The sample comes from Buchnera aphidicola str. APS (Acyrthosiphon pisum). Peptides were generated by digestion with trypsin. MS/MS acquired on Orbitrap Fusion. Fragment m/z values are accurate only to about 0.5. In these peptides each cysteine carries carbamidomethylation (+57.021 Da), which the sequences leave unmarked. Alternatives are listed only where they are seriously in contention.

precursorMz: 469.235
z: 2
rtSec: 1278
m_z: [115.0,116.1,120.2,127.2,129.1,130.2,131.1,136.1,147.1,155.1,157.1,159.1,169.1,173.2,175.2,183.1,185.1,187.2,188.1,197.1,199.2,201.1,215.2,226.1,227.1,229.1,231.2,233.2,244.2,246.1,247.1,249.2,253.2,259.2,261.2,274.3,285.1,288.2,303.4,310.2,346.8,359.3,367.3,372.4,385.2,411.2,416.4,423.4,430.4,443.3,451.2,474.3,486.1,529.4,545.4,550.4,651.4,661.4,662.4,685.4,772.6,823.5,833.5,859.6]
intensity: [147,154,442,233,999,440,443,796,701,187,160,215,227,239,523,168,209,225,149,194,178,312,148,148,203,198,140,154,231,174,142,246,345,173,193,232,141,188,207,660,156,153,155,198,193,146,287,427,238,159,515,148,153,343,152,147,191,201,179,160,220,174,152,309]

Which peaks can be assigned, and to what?
129.1 -> y1-H2O | 136.1 -> immonium Y | 147.1 -> y1 | 155.1 -> b2-NH3 | 259.2 -> a3 | 310.2 -> y2 | 423.4 -> y3 | 651.4 -> y5 | 823.5 -> y7

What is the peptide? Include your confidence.
NGDDILYK
Match confidence: 0.98

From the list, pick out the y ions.
y1, y2, y3, y5 and y7.